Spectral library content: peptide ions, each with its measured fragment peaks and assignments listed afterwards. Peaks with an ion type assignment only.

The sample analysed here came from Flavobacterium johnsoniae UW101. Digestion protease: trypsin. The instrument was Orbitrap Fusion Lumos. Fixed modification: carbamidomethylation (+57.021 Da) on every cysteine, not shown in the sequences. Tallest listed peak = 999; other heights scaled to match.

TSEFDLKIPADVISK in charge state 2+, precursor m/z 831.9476
147.112, 146 [y1] / 171.076, 209 [b2-H2O] / 185.164, 192 [internal VI-CO] /
201.121, 85 [internal IS] / 213.159, 129 [internal VI] / 216.134, 144 [y2-H2O] /
217.082, 120 [internal SE] / 234.144, 742 [y2] / 284.124, 205 [internal PAD] /
300.118, 348 [b3-H2O] / 318.128, 197 [b3] / 347.228, 192 [y3] /
383.191, 329 [internal PADV] / 446.297, 228 [y4] / 465.196, 101 [b4] /
496.275, 257 [internal PADVI] / 562.213, 137 [b5-H2O] / 580.224, 352 [b5] /
675.295, 142 [b6-H2O] / 693.301, 107 [b6] / 729.412, 999 [y7] /
821.403, 128 [b7] / 842.497, 417 [y8] / 916.471, 176 [b8-H2O] /
934.487, 666 [b8] / 970.589, 300 [y9] / 1083.676, 180 [y10] /
1316.674, 147 [b12] / 1317.669, 151 [b12 isotope]
Certainty: 0.99

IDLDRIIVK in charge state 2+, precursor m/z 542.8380
129.102, 910 [y1-H2O] / 130.085, 440 [y1-NH3] / 147.112, 778 [y1] /
201.122, 193 [a2] / 228.169, 74 [y2-H2O] / 229.117, 251 [b2] /
246.180, 394 [y2] / 307.168, 46 [b5 2+] / 359.265, 59 [y3] /
363.709, 49 [b6 2+] / 428.783, 392 [y7 2+] / 486.296, 139 [y8 2+] /
533.829, 97 [prec-H2O 2+] / 613.329, 254 [b5] / 628.448, 139 [y5] /
698.418, 104 [a6] / 726.412, 599 [b6] / 743.479, 131 [y6] /
811.500, 364 [a7] / 839.496, 999 [b7] / 856.558, 397 [y7] /
910.568, 318 [a8] / 938.563, 628 [b8] / 953.572, 88 [y8-H2O] /
954.563, 117 [y8-NH3] / 971.584, 778 [y8]
Certainty: 0.99

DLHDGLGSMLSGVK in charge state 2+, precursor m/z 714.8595
129.102, 192 [y1-H2O] / 130.085, 124 [y1-NH3] / 147.112, 231 [y1] /
201.123, 233 [a2] / 229.117, 72 [b2] / 246.181, 64 [y2] /
251.150, 71 [internal LH] / 253.092, 536 [internal HD] / 303.202, 205 [y3] /
348.166, 323 [b3-H2O] / 366.177, 526 [b3] / 390.234, 327 [y4] /
481.204, 197 [b4] / 503.318, 110 [y5] / 538.227, 156 [b5] /
591.801, 145 [y12-H2O 2+] / 600.805, 785 [y12 2+] / 623.312, 70 [a6] /
634.360, 87 [y6] / 651.307, 107 [b6] / 708.327, 73 [b7] /
721.388, 136 [y7] / 777.353, 102 [b8-H2O] / 778.412, 457 [y8] /
795.363, 124 [b8] / 891.494, 86 [y9] / 908.392, 165 [b9-H2O] /
926.401, 111 [b9] / 948.516, 790 [y10] / 1039.481, 66 [b10] /
1045.531, 128 [y11-H2O] / 1063.542, 999 [y11] / 1183.546, 118 [b12] /
1200.599, 152 [y12]
Certainty: 0.99